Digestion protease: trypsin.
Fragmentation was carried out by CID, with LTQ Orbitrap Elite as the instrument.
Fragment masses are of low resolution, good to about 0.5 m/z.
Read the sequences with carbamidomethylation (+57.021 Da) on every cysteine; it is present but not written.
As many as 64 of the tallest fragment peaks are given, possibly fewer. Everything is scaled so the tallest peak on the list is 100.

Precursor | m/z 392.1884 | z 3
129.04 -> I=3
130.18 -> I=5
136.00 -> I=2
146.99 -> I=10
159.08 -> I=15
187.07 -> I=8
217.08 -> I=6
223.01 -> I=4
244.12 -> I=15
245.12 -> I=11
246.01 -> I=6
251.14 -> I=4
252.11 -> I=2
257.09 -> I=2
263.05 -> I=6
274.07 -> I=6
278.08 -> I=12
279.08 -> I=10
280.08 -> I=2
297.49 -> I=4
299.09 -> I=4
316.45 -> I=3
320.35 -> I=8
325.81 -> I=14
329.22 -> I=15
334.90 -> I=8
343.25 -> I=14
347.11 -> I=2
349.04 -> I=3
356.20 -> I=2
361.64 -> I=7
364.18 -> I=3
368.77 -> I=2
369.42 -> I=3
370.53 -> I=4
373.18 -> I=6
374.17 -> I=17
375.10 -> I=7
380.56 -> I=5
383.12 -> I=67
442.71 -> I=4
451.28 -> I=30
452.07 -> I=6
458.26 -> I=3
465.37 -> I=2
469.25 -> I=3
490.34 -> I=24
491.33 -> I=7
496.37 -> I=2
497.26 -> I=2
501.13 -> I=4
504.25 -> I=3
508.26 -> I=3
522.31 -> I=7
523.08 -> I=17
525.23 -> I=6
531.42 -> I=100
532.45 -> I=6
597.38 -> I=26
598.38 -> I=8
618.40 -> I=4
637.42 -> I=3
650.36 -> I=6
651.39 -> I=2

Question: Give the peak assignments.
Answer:
| m/z | ion |
|---|---|
| 146.99 | y1+ |
| 490.34 | y4+ |
| 650.36 | y5+ |
| 325.81 | y5++ |
| 451.28 | y7++ |
| 531.42 | y8++ |
| 274.07 | b2+ |
| 525.23 | b4+ |
| 343.25 | b5++ |
| 383.12 | b6-H2O++ or b6-NH3++ |
| 491.33 | y4+ iso1 |
| 651.39 | y5+ iso1 |

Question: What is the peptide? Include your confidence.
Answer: ICNHCPFVK, probability 99%

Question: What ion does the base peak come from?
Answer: The peak at m/z 531.42 is assigned to y8++, which represents the last 8 residues (CNHCPFVK), charge 2+.